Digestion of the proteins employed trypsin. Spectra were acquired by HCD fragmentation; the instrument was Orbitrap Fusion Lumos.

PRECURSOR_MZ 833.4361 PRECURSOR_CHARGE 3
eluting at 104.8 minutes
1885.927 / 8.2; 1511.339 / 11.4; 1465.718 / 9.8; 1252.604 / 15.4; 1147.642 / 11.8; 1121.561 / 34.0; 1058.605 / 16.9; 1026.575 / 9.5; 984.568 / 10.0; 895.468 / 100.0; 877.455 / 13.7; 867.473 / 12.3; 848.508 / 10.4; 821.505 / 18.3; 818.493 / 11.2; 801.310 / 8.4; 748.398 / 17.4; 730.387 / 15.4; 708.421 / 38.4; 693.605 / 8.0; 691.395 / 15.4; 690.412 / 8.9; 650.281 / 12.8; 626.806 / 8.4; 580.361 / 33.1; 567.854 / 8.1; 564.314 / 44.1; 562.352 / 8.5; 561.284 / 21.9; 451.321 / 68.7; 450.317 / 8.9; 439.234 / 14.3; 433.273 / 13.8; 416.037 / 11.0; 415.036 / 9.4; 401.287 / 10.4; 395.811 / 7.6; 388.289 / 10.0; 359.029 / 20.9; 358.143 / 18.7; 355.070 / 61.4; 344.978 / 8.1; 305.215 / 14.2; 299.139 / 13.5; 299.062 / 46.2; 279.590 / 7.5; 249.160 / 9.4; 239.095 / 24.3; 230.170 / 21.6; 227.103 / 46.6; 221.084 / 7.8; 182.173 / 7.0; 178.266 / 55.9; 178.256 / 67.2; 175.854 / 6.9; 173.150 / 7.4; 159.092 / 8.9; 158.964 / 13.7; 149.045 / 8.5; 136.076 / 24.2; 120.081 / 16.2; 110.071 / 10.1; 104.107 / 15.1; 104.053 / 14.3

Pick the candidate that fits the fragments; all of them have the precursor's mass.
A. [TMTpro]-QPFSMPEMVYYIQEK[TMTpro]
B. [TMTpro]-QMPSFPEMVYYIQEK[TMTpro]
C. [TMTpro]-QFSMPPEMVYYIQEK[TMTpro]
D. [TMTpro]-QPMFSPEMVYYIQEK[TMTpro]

Result: B, [TMTpro]-QMPSFPEMVYYIQEK[TMTpro]. Ion types: b and y; matched: 10 for A, 12 for B, 10 for C and 10 for D.

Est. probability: 99%
Assignments: {"104.05": "imm(M)", "120.08": "imm(F)", "136.08": "imm(Y)", "227.10": "internal-PE", "305.22": "tag ion", "358.14": "internal-PEM", "433.27": "b1", "451.32": "y1", "562.35": "y2-H2O", "564.31": "b2", "580.36": "y2", "690.41": "y3-H2O", "691.40": "y3-NH3", "708.42": "y3", "730.39": "b4-H2O", "748.40": "b4", "821.51": "y4", "867.47": "a5", "877.46": "b5-H2O", "895.47": "b5", "984.57": "y5", "1121.56": "b7", "1147.64": "y6", "1252.60": "b8"}